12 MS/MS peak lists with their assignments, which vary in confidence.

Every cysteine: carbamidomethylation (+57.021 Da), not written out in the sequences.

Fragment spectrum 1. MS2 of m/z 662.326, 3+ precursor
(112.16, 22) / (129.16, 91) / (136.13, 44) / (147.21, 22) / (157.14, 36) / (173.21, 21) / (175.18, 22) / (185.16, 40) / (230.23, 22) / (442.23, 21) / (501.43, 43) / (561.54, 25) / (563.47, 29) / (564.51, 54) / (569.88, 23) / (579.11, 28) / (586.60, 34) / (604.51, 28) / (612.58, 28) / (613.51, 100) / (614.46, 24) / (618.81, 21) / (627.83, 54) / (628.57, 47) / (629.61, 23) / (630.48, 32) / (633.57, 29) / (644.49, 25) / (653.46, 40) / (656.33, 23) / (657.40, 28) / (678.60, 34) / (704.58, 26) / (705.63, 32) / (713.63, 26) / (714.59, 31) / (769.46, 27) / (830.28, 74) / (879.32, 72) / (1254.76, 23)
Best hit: SPTSSVATPSSTIST(ph)PTKR
Match confidence: moderate
Alternatives: SPTSSVATPSSTIS(ph)TPTKR (very weak)
Too few site-determining ions to place the modification firmly.
Source protein: Connector enhancer of kinase suppressor of ras 2 (CNKSR2, Q8WXI2)
Annotation (first sequence): {"175.18": "y1", "501.43": "y4", "769.46": "y6", "1254.76": "y11", "627.83": "y11^2+", "678.60": "y12^2+", "633.57": "y18^3+", "185.16": "b2", "618.81": "y11-H2O^2+", "157.14": "a2 or y1-H2O", "579.11": "y11-H3PO4^2+ or y10^2+", "713.63": "b8-H2O or y13^2+"}

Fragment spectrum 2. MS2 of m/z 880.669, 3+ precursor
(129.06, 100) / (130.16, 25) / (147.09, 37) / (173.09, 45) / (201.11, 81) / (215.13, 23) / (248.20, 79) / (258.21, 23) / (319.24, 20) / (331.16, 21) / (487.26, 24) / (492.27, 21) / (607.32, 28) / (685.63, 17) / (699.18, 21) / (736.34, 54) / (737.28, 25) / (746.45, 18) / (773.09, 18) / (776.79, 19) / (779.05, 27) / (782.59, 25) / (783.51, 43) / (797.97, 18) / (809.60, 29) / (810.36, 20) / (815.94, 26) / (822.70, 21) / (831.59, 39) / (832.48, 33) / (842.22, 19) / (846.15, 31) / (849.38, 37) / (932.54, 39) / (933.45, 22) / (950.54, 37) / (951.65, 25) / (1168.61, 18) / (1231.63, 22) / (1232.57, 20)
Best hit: KSDGVKESS(ph)ES(ph)T(ph)NTTIEDEDTK
Match confidence: very weak
Alternatives: KSDGVKES(ph)S(ph)ES(ph)TNTTIEDEDTK (very weak); KSDGVKES(ph)SES(ph)T(ph)NTTIEDEDTK (very weak); KSDGVKES(ph)S(ph)EST(ph)NTTIEDEDTK (very weak)
Too few site-determining ions to place the modification firmly.
Annotation (first sequence): {"147.09": "y1", "248.20": "y2", "492.27": "y4", "607.32": "y5", "736.34": "y6", "849.38": "y7", "950.54": "y8", "331.16": "b3", "487.26": "b5", "831.59": "b8", "846.15": "b14^2+", "129.06": "y1-H2O", "773.09": "y13-H3PO4^2+", "746.45": "b13-H3PO4^2+", "737.28": "y6 isotope", "951.65": "y8 isotope"}

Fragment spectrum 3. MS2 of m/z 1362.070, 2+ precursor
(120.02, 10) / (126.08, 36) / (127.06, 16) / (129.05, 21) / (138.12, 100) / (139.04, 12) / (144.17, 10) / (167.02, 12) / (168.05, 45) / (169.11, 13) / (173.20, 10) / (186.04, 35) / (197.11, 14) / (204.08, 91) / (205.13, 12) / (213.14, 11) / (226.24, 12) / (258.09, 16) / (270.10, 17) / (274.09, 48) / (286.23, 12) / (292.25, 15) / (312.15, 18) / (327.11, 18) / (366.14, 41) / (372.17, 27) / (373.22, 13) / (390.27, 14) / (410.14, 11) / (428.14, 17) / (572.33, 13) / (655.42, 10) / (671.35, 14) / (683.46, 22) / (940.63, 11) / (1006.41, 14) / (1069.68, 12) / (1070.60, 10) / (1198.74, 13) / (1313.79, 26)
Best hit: not identified

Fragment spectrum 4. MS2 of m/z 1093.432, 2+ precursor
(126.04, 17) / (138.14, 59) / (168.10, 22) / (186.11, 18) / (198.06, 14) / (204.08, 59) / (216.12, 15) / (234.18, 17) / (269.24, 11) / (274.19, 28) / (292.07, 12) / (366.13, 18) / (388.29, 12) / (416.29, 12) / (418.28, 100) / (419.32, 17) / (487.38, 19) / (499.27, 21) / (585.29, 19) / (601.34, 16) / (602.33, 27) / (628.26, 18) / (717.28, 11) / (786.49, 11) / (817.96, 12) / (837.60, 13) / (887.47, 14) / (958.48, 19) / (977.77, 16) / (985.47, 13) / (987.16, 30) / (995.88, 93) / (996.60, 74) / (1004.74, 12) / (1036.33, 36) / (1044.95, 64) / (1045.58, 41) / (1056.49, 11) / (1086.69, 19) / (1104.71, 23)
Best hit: AGSAETESATKAST(ph)DNS(ph)PSSK
Match confidence: weak
Alternatives: AGSAETESATKAS(ph)TDNS(ph)PSSK (very weak)
Too few site-determining ions to place the modification firmly.
Annotation (first sequence): {"234.18": "y2", "418.28": "y4", "585.29": "y5", "216.12": "b3", "416.29": "b5", "1104.71": "b12", "487.38": "y5-H3PO4", "601.34": "y6-H3PO4", "198.06": "b3-H2O", "269.24": "b4-H2O", "499.27": "b6-H2O", "628.26": "b7-H2O", "887.47": "b10-H2O", "1086.69": "b12-H2O", "388.29": "a5", "786.49": "b9-H2O or y15-H3PO4^2+", "419.32": "y4 isotope"}

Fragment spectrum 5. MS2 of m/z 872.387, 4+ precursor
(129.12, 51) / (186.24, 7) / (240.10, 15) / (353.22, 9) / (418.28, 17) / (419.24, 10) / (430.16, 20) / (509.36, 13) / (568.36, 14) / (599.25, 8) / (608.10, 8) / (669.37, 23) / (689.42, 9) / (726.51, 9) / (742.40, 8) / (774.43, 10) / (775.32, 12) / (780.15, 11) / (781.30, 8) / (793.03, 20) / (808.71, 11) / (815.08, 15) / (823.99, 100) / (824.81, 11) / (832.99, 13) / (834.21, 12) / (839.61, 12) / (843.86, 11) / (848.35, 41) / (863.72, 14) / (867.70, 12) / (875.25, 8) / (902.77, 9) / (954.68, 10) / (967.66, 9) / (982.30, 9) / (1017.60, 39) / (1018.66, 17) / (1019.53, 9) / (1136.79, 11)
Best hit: unknown

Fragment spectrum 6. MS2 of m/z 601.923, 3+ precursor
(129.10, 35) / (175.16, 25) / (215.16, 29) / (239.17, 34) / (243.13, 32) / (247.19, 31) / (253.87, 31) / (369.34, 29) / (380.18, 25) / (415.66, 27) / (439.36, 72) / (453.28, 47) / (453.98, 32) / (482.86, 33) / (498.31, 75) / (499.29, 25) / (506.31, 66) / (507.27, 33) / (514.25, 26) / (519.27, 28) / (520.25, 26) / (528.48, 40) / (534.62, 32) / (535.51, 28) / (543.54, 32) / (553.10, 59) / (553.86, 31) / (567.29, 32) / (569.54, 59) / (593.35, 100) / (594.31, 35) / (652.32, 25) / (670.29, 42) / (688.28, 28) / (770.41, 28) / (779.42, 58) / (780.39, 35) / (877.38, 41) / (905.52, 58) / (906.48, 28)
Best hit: THSTSSSLGS(ph)GESPFSR
Match confidence: strong
Molecular formula: C70H111N22O32P; Source protein: Protein NDRG3 (NDRG3, Q9UGV2)
Annotation: {"175.16": "y1", "506.31": "y4", "253.87": "y4^2+", "593.35": "y5", "779.42": "y7", "239.17": "b2", "514.25": "b5", "688.28": "b7", "569.54": "prec-H3PO4^3+", "594.31": "y5 isotope", "780.39": "y7 isotope"}

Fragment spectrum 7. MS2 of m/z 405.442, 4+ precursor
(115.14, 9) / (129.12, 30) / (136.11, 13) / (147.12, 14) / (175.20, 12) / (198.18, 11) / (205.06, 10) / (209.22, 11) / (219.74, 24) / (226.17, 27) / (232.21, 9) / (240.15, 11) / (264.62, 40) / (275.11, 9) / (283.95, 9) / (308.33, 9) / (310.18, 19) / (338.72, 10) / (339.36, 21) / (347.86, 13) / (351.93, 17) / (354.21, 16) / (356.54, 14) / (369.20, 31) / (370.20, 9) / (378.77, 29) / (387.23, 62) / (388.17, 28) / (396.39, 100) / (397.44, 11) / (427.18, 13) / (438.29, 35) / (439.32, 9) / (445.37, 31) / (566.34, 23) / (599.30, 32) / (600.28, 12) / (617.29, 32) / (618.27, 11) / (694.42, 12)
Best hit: TAHYGSLPQKS(ph)HGR
Match confidence: very strong
Molecular formula: C66H104N23O23P; Source protein: Myelin basic protein (MBP, P02686)
Annotation: {"175.20": "y1", "232.21": "y2", "369.20": "y3", "445.37": "y7^2+", "310.18": "b3", "617.29": "b6", "438.29": "y4-H3PO4", "566.34": "y5-H3PO4", "396.39": "y7-H3PO4^2+", "599.30": "b6-H2O", "694.42": "y6-H3PO4 or b12^2+", "136.11": "immonium Y", "370.20": "y3 isotope", "439.32": "y4-H3PO4 isotope", "600.28": "b6-H2O isotope", "618.27": "b6 isotope"}

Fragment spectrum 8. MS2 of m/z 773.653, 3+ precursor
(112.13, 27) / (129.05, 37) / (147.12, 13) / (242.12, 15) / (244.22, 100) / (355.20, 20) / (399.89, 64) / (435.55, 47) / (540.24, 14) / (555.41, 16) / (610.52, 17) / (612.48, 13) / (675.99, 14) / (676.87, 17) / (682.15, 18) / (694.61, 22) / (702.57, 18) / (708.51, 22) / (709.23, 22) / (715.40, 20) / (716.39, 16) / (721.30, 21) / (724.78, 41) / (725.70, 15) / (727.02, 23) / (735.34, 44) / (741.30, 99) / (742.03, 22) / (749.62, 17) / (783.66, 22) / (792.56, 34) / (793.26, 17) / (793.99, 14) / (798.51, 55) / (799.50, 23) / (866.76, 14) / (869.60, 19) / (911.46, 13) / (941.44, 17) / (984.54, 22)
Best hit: none found

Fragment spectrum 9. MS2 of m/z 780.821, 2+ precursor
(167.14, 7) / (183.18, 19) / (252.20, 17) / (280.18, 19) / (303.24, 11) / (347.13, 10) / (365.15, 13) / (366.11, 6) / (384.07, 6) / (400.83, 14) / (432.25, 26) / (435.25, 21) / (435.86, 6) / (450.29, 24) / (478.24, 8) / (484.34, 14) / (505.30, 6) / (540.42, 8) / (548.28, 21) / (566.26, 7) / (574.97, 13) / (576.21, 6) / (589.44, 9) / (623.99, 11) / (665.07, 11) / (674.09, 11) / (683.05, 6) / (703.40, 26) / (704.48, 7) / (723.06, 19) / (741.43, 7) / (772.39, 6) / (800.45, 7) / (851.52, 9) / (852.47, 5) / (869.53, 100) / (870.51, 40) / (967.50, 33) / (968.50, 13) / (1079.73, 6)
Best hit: ESS(ph)PIPS(ph)PTSDRK
Match confidence: strong
Alternatives: ES(ph)SPIPS(ph)PTSDRK (very weak)
Too few site-determining ions to place the modification firmly.
Molecular formula: C58H99N17O29P2; Source protein: Spectrin beta chain, non-erythrocytic 1 (SPTBN1, Q01082)
Annotation (first sequence): {"303.24": "y2", "505.30": "y4", "703.40": "y6", "967.50": "y8", "484.34": "y8^2+", "384.07": "b3", "772.39": "y7-H3PO4", "869.53": "y8-H3PO4", "435.25": "y8-H3PO4^2+", "1079.73": "y10-H3PO4", "540.42": "y10-H3PO4^2+", "623.99": "y11-H3PO4^2+", "566.26": "a5", "589.44": "y10^2+ or y5-NH3", "704.48": "y6 isotope", "968.50": "y8 isotope"}

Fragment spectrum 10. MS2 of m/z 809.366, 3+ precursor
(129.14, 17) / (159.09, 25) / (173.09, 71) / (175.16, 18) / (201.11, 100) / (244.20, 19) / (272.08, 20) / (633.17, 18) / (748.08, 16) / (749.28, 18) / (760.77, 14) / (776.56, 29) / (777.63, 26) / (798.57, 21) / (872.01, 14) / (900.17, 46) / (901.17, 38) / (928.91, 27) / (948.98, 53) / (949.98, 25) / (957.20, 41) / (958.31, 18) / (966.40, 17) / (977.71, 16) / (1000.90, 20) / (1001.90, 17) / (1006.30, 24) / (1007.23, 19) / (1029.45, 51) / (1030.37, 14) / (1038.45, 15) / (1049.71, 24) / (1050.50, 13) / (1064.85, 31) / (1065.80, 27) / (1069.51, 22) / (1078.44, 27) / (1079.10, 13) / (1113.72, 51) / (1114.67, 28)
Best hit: AEAGSGGPGFTFTFRS(ph)PEEVFR
Match confidence: strong
Alternatives: AEAGSGGPGFTFT(ph)FRSPEEVFR (very weak)
Too few site-determining ions to place the modification firmly.
Molecular formula: C106H153N28O36P; Source protein: DnaJ homolog subfamily B member 2 (DNAJB2, P25686)
Annotation (first sequence): {"175.16": "y1", "776.56": "y6", "748.08": "y11^2+", "798.57": "y12^2+", "872.01": "y13^2+", "948.98": "y15^2+", "633.17": "y15^3+", "977.71": "y16^2+", "1006.30": "y17^2+", "1049.71": "y18^2+", "1078.44": "y19^2+", "1113.72": "y20^2+", "201.11": "b2", "272.08": "b3", "957.20": "y17-H3PO4^2+", "1029.45": "y19-H3PO4^2+", "1064.85": "y20-H3PO4^2+", "173.09": "a2", "244.20": "a3", "900.17": "y15-H3PO4^2+ or y14^2+"}

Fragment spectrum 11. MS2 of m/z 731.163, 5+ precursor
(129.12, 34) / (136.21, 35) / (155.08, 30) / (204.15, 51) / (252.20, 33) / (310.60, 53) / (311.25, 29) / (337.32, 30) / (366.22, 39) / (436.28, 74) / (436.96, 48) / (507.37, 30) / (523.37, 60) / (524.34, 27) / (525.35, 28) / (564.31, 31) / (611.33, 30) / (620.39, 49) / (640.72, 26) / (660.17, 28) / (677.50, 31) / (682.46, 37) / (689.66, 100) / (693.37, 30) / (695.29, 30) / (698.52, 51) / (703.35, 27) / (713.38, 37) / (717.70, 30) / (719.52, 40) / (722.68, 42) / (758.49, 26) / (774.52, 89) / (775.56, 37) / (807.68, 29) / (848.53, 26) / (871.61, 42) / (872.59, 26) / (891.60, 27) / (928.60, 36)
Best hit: no reliable match

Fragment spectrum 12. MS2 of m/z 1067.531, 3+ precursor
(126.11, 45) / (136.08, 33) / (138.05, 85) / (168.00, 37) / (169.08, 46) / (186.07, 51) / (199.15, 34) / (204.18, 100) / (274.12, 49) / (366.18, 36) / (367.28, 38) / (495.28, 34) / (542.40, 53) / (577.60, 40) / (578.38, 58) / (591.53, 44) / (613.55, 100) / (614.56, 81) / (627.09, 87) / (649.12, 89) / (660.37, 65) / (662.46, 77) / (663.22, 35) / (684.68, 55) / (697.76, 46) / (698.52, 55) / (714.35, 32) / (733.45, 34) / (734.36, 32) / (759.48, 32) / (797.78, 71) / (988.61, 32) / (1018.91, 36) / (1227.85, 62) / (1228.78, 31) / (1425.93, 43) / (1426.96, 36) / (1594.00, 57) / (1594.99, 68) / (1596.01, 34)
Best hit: unknown

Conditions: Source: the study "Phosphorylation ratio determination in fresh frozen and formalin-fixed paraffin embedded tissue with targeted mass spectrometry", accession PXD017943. The sample was obtained from Homo sapiens. Spectrometer: Orbitrap Fusion Lumos. Fragment m/z values are accurate only to about 0.5.